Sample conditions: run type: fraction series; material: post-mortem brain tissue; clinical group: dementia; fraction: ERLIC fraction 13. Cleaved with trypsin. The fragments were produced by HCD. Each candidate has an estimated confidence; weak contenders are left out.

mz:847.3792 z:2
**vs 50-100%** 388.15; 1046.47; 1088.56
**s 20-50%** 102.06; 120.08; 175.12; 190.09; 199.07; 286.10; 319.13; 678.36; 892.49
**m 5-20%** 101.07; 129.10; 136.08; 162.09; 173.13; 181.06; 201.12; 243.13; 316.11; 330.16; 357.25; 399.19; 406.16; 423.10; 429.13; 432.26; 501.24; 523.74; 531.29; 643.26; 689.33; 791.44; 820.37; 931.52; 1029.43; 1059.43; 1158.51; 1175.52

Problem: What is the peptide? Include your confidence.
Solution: (ac)-FESLEPEMNNQASR
ID confidence: confident, 99%
Other possibilities: none in contention

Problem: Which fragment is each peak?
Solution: [(175.12, "y(1)"), (689.33, "y(6)"), (820.37, "y(7)"), (1046.47, "y(9)"), (523.74, "y(9)++"), (1175.52, "y(10)"), (190.09, "b(1)"), (319.13, "b(2)"), (406.16, "b(3)"), (1029.43, "y(9)-NH3"), (388.15, "b(3)-H2O"), (501.24, "b(4)-H2O"), (162.09, "a(1)"), (173.13, "internal SL-CO"), (201.12, "internal SL"), (243.13, "internal LE"), (330.16, "internal ESL"), (101.07, "imm. Q"), (102.06, "imm. E"), (120.08, "imm. F")]

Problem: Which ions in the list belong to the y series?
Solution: y1, y6, y7, y9 and y10.